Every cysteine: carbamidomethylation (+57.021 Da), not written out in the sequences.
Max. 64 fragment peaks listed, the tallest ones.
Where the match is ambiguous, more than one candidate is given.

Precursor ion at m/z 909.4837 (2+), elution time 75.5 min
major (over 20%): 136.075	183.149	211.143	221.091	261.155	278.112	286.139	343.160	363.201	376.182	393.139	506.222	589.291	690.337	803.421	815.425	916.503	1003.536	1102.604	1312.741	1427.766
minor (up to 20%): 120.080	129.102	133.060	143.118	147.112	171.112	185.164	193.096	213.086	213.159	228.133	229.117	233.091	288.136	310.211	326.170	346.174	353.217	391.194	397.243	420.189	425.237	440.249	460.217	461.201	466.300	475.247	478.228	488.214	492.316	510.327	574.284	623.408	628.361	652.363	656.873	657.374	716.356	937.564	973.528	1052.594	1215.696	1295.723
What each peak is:
- y1-H2O, 129.102
- Imm-Y, 136.075
- GL-CO internal, 143.118
- y1, 147.112
- GL internal, 171.112
- PL-CO internal, 183.149
- LV-CO internal, 185.164
- a2, 193.096
- PL internal, 211.143
- DP internal, 213.086
- LV internal, 213.159
- b2, 221.091
- GGL internal, 228.133
- LD internal, 229.117
- y2, 261.155
- b3, 278.112
- GLD internal, 286.139
- PLV internal, 310.211
- LDP internal, 326.170
- GGLD internal, 343.160
- a4, 363.201
- y3, 376.182
- b4, 391.194
- PLVS internal, 397.243
- DPLV internal, 425.237
- y4, 475.247
- a5, 478.228
- b5-H2O, 488.214
- b5, 506.222
- PLVSL internal, 510.327
- y5, 589.291
- PLVSLL internal, 623.408
- y12²⁺, 656.873
- y12²⁺ M+1, 657.374
- y6, 690.337
- b7, 716.356
- y7, 803.421
- b8, 815.425
- y8, 916.503
- y9, 1003.536
- y10, 1102.604
- y11, 1215.696
- y12-NH3, 1295.723
- y12, 1312.741
- y13, 1427.766
Peptide call: YGGLDPLVSLLTNVDNK (very strong, 99%)
Modified residues: none
Theoretical neutral mass: 1816.9571 Da
Precursor error: -2.3 ppm
Share of listed intensity explained: 87%
Bond coverage: 15 of 16
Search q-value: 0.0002
Source protein: Armadillo repeat-containing protein 4-like (LOC116295602, A0A6P8HVG8)
Position in protein: 740-756
Neutral mass: 1816.953 Da
Specificity: one end was not made by the enzyme
Residues the ladder does not order: Y1-G2

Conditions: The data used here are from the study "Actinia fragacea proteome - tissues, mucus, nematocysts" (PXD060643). The sample under study is from Actinia fragacea. SDT lysis with sonication (tissues homogenised), FASP with trypsin digestion, C18 desalting; nano-LC-MS/MS on PepMap C18 column, Q Exactive HF, positive mode, data-dependent top-15 acquisition. The sample: extract: SDT buffer protein extract, trypsin digest. Proteolytic enzyme: trypsin. Data were collected on Q Exactive HF.